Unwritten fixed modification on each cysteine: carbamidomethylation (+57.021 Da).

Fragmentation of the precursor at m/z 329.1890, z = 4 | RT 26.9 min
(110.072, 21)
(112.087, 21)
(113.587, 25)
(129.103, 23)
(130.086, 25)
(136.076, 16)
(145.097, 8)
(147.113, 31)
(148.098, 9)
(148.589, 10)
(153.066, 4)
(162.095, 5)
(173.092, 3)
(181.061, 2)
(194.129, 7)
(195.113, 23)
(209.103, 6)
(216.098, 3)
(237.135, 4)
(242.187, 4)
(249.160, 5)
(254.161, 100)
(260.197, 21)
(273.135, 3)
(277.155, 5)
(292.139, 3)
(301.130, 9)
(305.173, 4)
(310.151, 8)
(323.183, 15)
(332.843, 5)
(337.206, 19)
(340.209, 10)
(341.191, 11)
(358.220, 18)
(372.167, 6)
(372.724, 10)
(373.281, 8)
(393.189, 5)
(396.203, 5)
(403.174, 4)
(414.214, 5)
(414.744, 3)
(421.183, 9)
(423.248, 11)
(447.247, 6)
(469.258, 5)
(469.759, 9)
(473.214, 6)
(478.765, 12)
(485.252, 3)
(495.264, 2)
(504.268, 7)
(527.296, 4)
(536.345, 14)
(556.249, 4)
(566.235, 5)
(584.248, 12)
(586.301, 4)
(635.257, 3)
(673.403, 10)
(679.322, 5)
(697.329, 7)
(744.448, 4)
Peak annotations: y1+ at 147.113, y2+ at 260.197, y3+ at 373.281, y4+ at 536.345, y5+ at 673.403, y5++ at 337.206, y6+ at 744.448, y6++ at 372.724, y7++ at 423.248, b2+ at 254.161, b3+ at 341.191, y1-H2O+ at 129.103, y1-NH3+ at 130.086, y2-H2O+ at 242.187, y8-NH3++ at 478.765, b2-NH3+ at 237.135, b3-H2O+ at 323.183, b3-H2O++ at 162.095, internal TA-CO at 145.097, internal TA at 173.092, internal AH at 209.103, internal SQ at 216.098, internal YI-CO at 249.160, internal HY-CO at 273.135, internal YI at 277.155, internal TAH-H2O at 292.139, internal HY at 301.130, internal TAH at 310.151, internal AHY at 372.167, internal HYI at 414.214, internal TAHY at 473.214, internal AHYI at 485.252, internal HYIL at 527.296, H immonium at 110.072, R-NH3 immonium at 112.087, Y immonium at 136.076
Call: RPSQTAHYILK - very high, 99%
Mods: none | Elemental formula: C59H96N18O16 | Theoretical neutral mass: 1312.7252 Da | Precursor error: +1.3 ppm | Matched intensity: 69% | Backbone bonds with an ion: 9 of 10 | Organism: Homo sapiens

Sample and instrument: The sample originates from Homo sapiens. The proteins had been digested by trypsin. The fragments were produced by HCD.